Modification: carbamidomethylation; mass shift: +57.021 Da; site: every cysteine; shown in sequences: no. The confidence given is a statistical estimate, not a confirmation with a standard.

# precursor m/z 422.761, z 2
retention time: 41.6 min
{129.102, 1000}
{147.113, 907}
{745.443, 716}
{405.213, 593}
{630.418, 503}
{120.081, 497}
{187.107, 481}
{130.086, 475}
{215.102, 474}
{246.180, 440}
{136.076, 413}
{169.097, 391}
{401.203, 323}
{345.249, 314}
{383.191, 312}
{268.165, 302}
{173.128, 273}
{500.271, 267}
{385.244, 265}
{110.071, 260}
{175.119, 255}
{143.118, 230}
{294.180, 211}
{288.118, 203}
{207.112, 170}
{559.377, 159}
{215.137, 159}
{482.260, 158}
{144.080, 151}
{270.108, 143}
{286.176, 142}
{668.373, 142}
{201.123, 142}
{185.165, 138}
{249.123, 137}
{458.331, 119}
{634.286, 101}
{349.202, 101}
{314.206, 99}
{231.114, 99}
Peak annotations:
129.102	y1-18
130.086	y1-17
147.113	y1
187.107	a2
215.102	b2
215.137	internal TI
246.180	y2
268.165	internal ATI-18
270.108	internal DAT-18
286.176	internal ATI
288.118	internal DAT
314.206	internal TIV
345.249	y3
385.244	internal ATIV
401.203	internal DATI
458.331	y4
482.260	b5-18
500.271	b5
559.377	y5
630.418	y6
745.443	y7
Match: VDATIVVK
Posterior probability: 99%
Not ruled out: none
Mods: none
Molecular formula: C38H69N9O12
Cleavages seen: 7 of 7
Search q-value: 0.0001
Taxon: Homo sapiens
Measured neutral mass: 843.507 Da
Residues whose order the peaks leave open: none

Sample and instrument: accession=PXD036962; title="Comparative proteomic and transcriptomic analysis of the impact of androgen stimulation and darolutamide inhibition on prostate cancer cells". The sample is from Homo sapiens. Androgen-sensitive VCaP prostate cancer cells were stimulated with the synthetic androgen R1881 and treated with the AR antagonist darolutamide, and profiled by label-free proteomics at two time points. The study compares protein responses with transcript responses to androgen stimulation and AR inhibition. Conditions of this sample: strain: VCaP; material: prostate cancer cell line. Protease used: trypsin. MS instrument: Q Exactive Plus | fragmentation: HCD.